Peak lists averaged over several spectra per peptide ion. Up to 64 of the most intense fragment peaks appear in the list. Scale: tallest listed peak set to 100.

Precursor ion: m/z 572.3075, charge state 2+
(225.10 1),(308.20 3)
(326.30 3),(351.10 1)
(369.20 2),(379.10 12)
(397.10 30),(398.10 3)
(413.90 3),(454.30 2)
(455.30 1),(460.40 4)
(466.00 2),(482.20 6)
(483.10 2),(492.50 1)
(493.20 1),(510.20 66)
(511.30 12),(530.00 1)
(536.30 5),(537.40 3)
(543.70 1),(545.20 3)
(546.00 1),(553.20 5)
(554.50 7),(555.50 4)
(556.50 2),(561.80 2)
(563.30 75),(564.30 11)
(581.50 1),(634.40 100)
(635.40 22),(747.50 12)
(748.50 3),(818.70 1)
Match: E[-18.0106]ITALAPSTMK
Probability: 0.99
Other candidates: nothing close
Modified residues: cyclisation to pyroglutamate on E1
Molecular formula: C50H86N12O16S
Intensity explained: 66%
Cleavages seen: 4 of 10
Residues the ladder does not order: E1-I2, A6-K11
Annotation: 634.40 y6+ | 510.20 b5+ | 397.10 b4+ | 635.40 y6+ isotope | 379.10 y3+ or b4-H2O+ | 747.50 y7+ | 511.30 b5+ isotope | 460.40 y9++ | 545.20 y5-H2O+ | 748.50 y7+ isotope | 326.30 b3+ | 308.20 b3-H2O+ | 398.10 b4+ isotope | 369.20 a4+

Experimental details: Source organism: Rattus norvegicus. Peptides were fragmented with CID. Fragment masses are of low resolution, good to about 0.5 m/z.